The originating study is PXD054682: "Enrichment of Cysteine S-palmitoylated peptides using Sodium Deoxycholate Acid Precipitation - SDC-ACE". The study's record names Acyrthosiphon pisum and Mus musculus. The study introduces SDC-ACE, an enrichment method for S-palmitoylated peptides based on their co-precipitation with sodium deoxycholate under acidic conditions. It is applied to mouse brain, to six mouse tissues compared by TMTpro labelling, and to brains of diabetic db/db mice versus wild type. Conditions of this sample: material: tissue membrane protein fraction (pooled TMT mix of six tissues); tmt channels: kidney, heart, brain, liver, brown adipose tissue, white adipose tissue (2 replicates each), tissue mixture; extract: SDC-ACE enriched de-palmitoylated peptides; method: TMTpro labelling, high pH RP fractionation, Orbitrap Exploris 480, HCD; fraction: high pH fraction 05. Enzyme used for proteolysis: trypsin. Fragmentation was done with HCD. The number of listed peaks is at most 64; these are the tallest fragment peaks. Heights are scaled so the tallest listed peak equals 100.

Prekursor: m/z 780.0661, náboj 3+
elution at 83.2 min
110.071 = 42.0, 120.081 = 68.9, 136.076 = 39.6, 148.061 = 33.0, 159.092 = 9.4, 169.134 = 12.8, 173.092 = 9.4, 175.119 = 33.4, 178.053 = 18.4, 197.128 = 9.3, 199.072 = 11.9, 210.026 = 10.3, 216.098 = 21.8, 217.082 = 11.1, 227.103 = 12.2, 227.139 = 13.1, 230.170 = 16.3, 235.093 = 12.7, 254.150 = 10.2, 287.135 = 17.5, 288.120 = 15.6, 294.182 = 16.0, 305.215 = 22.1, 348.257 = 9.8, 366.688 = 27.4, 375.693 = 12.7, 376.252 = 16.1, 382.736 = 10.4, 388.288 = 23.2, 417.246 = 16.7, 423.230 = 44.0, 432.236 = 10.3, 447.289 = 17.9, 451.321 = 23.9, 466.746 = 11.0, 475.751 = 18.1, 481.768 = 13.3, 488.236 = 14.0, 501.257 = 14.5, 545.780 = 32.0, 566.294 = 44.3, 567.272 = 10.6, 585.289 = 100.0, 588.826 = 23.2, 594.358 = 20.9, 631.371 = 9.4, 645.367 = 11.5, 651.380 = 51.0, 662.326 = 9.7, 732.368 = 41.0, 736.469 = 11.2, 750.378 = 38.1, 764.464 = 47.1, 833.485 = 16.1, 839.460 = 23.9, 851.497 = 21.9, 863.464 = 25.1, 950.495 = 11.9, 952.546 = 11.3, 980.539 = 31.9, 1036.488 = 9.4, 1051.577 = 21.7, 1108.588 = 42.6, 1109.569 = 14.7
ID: [TMTpro]-TC[Carbamidomethyl]PSISSAISSAVTSPPVGSE
Probability correct: 0.90
Modified residues: a TMTpro tag on the N-terminus and carbamidomethylation on C2
Formula: C92[13C]7H165N23[15N]2O37S
Calculated mass: 2337.1694 Da
Error: +3.0 ppm
Explained intensity: 27%
Bond coverage: 8 of 20
Source protein: Calcium-transporting ATPase (Atp2b4, F7AAP4)
Taxon: Mus musculus
Neutral mass: 2337.176 Da
Assigned peaks: 148.06 -> y1; 235.09 -> y2; 488.24 -> y5; 585.29 -> y6; 566.29 -> b2; 750.38 -> b4; 863.46 -> b5; 950.50 -> b6; 217.08 -> y2-H2O; 567.27 -> y6-H2O; 732.37 -> b4-H2O; 254.15 -> internal PVG; 294.18 -> internal PPV; 305.22 -> cleaved tag